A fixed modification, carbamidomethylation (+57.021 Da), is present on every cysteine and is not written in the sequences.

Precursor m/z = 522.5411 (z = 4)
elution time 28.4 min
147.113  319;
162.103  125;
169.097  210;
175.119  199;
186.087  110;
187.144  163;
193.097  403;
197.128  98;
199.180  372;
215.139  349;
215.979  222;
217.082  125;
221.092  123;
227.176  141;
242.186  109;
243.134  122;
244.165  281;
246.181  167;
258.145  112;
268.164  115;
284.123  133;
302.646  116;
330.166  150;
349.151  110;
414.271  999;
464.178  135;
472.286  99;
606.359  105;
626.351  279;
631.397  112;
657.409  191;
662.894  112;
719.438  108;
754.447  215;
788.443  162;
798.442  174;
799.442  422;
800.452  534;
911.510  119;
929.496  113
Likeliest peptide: YGQDSVILTDIKKPDPAVK
Confidence: 0.99
Other possibilities: none in contention
PTMs: none | Formula: C94H155N23O30 | Calculated mass: 2086.1310 Da | Backbone bonds with an ion: 11 of 18 | Source protein: L-threonine 3-dehydrogenase, mitochondrial (EmuJ_000511900, A0A068Y017) | Protein positions: 65-83 | Taxon: Echinococcus multilocularis | Measured neutral mass: 2086.135 Da
Peak assignments:
| m/z | ion |
|---|---|
| 147.113 | y1 |
| 193.097 | a2 |
| 221.092 | b2 |
| 246.181 | y2 |
| 268.164 | internal PAV |
| 284.123 | internal DPA |
| 330.166 | internal LTD |
| 349.151 | b3 |
| 414.271 | y4 |
| 464.178 | b4 |
| 606.359 | y11++ |
| 626.351 | y6 |
| 662.894 | y12++ |
| 719.438 | y13++ |
| 754.447 | y7 |

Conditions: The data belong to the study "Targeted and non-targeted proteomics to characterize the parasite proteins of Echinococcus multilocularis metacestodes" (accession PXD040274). The sample was sourced from Echinococcus multilocularis. The study characterises the proteome of in vitro grown Echinococcus multilocularis metacestodes, comparing vesicle tissue, vesicle fluid and conditioned culture medium, plus vesicle fluid from infected mice, and uses targeted proteomics to follow uptake of HA-tagged antigen B subunits. The sample: material: metacestode vesicle tissue; method: nanoLC C18, Q Exactive, data-dependent label-free. Proteolytic enzyme: trypsin. Note that fragmentation was by HCD.